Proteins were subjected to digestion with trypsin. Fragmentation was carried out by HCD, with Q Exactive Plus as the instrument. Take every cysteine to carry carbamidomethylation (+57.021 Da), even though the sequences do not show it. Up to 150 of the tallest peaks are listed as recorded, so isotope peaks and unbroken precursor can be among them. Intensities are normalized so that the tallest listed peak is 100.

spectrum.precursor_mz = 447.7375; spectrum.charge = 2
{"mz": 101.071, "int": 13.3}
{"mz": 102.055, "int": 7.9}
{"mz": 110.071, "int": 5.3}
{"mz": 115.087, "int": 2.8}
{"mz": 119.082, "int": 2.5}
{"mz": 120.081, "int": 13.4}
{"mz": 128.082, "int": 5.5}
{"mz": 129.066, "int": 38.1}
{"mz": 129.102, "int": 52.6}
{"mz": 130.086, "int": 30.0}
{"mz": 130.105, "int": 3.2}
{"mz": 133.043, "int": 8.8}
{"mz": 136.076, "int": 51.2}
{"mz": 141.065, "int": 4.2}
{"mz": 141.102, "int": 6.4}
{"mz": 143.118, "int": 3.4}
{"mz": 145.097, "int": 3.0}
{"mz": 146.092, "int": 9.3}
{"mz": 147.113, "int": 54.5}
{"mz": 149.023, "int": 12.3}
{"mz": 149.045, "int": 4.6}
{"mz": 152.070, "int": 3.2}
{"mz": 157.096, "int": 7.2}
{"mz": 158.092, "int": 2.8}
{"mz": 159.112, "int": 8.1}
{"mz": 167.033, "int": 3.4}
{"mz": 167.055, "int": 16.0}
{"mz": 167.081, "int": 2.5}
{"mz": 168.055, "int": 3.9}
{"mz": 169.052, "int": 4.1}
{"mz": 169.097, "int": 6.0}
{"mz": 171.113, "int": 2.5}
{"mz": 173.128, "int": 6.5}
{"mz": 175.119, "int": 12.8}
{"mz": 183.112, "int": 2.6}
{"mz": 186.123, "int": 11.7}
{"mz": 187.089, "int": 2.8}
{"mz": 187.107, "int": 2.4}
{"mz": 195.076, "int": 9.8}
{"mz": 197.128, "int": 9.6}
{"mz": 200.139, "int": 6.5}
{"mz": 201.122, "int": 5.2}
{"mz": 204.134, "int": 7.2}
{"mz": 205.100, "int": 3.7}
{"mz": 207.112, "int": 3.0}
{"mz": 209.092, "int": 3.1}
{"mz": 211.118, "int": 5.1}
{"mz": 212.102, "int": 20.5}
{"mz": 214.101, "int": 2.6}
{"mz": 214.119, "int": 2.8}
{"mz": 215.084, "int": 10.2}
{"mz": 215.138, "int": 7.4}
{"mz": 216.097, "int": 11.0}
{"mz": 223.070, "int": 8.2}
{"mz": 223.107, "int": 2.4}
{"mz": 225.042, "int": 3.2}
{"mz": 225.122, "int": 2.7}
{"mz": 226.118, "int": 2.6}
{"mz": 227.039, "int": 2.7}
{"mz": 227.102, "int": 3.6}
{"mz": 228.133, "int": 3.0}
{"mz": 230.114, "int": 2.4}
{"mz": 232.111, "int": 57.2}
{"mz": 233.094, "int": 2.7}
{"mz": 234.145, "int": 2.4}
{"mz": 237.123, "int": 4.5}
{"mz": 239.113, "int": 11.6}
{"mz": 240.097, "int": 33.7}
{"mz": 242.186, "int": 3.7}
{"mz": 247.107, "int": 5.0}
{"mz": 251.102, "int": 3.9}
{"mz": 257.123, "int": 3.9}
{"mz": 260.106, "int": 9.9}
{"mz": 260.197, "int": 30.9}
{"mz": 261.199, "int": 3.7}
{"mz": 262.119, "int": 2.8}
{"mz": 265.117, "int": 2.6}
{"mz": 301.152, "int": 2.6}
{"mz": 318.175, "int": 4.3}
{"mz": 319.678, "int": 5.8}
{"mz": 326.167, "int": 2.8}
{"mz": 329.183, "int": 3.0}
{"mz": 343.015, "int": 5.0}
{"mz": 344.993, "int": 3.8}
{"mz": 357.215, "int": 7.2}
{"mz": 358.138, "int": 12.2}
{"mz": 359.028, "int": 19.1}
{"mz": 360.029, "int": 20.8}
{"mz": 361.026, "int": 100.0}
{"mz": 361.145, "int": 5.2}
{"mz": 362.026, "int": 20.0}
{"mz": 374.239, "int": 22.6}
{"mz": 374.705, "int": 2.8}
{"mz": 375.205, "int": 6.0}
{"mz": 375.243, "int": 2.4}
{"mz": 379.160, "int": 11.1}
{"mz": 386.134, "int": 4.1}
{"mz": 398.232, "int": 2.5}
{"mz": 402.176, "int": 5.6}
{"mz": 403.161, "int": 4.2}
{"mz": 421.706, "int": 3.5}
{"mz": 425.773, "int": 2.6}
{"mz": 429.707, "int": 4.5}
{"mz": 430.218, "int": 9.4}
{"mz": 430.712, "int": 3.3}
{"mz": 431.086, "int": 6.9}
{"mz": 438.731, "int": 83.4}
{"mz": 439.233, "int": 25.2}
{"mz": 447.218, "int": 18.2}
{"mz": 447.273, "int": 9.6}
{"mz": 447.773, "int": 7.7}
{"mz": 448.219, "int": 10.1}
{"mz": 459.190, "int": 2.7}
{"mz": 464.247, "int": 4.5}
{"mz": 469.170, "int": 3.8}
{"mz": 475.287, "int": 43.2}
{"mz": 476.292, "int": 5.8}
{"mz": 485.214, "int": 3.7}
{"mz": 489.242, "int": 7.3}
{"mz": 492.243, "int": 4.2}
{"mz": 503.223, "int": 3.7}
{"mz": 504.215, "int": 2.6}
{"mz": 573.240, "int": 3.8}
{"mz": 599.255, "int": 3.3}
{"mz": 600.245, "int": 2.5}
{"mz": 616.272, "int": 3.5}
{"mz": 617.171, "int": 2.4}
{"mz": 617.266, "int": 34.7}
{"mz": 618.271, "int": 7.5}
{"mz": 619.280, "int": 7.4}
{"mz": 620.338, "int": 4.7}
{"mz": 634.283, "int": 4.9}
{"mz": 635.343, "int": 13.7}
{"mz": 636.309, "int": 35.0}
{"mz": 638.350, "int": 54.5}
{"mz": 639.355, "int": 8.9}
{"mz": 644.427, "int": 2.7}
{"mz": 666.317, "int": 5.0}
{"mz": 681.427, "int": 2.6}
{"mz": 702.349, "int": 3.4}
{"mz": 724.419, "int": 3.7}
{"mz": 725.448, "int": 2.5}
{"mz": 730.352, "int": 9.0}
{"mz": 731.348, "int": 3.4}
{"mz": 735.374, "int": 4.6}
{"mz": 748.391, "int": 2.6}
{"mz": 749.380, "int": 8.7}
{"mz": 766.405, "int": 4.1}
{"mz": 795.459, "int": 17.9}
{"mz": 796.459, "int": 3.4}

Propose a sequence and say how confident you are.
  QQYTNIK [0.99]

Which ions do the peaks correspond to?
101.07 a1, 129.10 y1-H2O, 130.09 y1-NH3, 130.11 y1-H2O isotope, 136.08 Y immonium, 147.11 y1, 239.11 b2-H2O, 240.10 b2-NH3, 242.19 y2-H2O, 257.12 b2, 260.20 y2, 261.20 y2 isotope, 319.68 y5++, 329.18 int. TNI, 357.22 y3-NH3, 374.24 y3, 374.71 y6-H2O++, 375.24 y3 isotope, 379.16 int. YTN, 402.18 b3-H2O, 403.16 b3-NH3, 438.73 precursor-H2O++, 439.23 precursor-H2O++ isotope, 475.29 y4, 476.29 y4 isotope, 492.24 int. YTNI, 503.22 b4-H2O, 617.27 b5-H2O, 618.27 b5-H2O isotope, 620.34 y5-H2O, 638.35 y5, 639.36 y5 isotope, 730.35 b6-H2O, 748.39 y6-H2O, 749.38 y6-NH3, 766.41 y6
Apparently also in the isolation window: CVFNGNGK/2 at m/z 448.21, with 204.13 y2, 260.11 b2, 318.18 y3, 489.24 y5, 636.31 y6, 735.37 y7